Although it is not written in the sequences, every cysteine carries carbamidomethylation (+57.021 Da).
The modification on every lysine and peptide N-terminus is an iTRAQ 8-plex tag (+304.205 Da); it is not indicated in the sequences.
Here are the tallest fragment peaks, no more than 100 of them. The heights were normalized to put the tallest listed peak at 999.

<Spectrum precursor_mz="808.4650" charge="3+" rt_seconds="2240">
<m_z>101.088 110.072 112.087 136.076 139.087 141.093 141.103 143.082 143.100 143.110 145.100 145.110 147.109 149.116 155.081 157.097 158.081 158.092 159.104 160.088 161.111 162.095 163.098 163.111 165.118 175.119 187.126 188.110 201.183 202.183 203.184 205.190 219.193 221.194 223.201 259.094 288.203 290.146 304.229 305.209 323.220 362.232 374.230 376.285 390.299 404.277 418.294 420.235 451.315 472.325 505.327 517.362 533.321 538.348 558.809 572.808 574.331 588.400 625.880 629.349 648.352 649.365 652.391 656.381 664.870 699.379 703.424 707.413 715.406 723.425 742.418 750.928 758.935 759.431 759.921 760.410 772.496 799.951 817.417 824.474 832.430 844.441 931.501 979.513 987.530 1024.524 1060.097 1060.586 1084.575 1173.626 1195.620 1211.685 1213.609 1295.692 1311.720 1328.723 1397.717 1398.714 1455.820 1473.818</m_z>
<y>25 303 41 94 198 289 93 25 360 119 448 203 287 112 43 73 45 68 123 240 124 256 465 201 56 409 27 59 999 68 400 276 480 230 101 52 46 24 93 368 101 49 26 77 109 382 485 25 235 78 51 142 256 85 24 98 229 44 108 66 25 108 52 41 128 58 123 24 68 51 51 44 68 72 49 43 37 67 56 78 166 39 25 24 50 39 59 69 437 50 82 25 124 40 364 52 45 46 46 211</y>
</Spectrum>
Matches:
* IVADKDYSVTANSK (confidence 90%)
PTMs: only the fixed ones | Precursor error: -4.3 ppm | Explained intensity: 16% | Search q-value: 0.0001 | Protein: L-lactate dehydrogenase B chain (LDHB, P07195) | Protein positions: 78-91 | Organism: Homo sapiens | Precursor neutral mass: 2422.373 Da | Order not shown by the fragments: K5-D6
Peaks accounted for:
- 136.076: imm. Y
- 305.209: whole tag
- 390.299: a1
- 418.294: b1
- 451.315: y1
- 517.362: b2
- 538.348: y2
- 588.400: b3
- 625.880: b6²⁺
- 652.391: y3
- 703.424: b4
- 707.413: b7²⁺
- 723.425: y4
- 742.418: b8-NH3²⁺
- 750.928: b8²⁺
- 824.474: y5
- 1173.626: y8

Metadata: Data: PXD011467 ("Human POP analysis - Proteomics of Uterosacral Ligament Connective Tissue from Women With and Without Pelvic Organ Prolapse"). Sample source (organism): Homo sapiens. Sample details: material: uterosacral ligament connective tissue. The sample was digested using trypsin. Instrument: Q Exactive.